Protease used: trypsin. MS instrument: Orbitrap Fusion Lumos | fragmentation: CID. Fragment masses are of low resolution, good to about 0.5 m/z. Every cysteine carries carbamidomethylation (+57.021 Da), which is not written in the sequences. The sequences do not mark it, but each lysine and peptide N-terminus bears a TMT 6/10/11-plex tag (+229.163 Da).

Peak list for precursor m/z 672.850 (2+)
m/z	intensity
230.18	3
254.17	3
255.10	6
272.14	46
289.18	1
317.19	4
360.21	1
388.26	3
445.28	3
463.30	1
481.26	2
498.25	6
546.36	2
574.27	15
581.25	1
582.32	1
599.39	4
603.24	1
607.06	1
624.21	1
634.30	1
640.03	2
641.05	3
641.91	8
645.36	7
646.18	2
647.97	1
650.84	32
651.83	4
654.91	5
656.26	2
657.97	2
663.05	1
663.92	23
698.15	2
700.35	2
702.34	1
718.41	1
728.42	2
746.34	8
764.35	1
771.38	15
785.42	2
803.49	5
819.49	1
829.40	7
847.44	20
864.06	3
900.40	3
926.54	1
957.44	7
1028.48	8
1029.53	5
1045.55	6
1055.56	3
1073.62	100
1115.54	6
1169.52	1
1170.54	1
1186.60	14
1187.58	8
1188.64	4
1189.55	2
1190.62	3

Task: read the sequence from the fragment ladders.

The neutral mass is 1343.685 Da for the 2+ precursor at m/z 672.850.

From the C-terminus, the y series, with water plus one proton (19.018) as its origin:
y2 272.14: +253.12 = a gap that could be P + R
y4 498.25: +226.11 = a gap that could be E + P, or L/I + L/I
y5 599.39: +101.14 = T
y6 700.35: +100.96 = T
y7 771.38: +71.03 = A
y8 900.40: +129.02 = E
y9 957.44: +57.04 = G
y10 1028.48: +71.04 = A
The whole peptide (MH+) lies 316.21 above the last y ion, matching S with the terminal +229.16

b series read N-terminus first; origin at a proton (1.007):
b1 317.19: +316.18 = S with the terminal +229.16
b2 388.26: +71.07 = A
b3 445.28: +57.02 = G
b4 574.27: +128.99 = E
b5 645.36: +71.09 = A
b6 746.34: +100.98 = T
b7 847.44: +101.10 = T
b9 1073.62: +226.18 = a gap that could be E + P, or L/I + L/I
The whole peptide (MH+ - H2O) lies 253.06 above the last b ion, matching a gap that could be P + R

These steps get as far as SAGEATT<gap 226.18><gap 253.12>, leaving the gaps open.

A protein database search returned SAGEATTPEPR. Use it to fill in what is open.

The gap of 226.18 is PE, calculated 226.095.
The gap of 253.12 is PR, calculated 253.154.
Its calculated mass is 1343.688 Da, and the precursor gives 1343.685.

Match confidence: secure, 99%
Explained peaks:
  272.14 y2
  498.25 y4
  599.39 y5
  700.35 y6
  771.38 y7
  900.40 y8
  957.44 y9
  1028.48 y10
  317.19 b1
  388.26 b2
  445.28 b3
  574.27 b4
  645.36 b5
  746.34 b6
  847.44 b7
  1073.62 b9
  254.17 y2-H2O
  255.10 y2-NH3
  481.26 y4-NH3
  728.42 b6-H2O
  829.40 b7-H2O
  1055.56 b9-H2O
  546.36 a4
  1045.55 a9
  663.92 prec-H2O^2
  646.18 b5 13C
  1029.53 y10 13C